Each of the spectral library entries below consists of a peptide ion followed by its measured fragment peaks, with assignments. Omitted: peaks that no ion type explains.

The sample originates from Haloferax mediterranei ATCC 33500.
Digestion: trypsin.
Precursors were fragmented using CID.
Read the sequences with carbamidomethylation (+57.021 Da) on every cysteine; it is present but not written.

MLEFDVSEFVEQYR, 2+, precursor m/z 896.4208
86.097 852 imm(L/I)
120.081 271 imm(F)
217.134 999 a2
245.130 577 b2
338.180 203 y2
374.173 300 b3
392.145 229 int(EFD)
578.256 231 y4-NH3
595.287 494 y4
735.329 410 b6
841.423 294 y6
1057.490 505 y8
1156.567 403 y9
ID confidence: 99%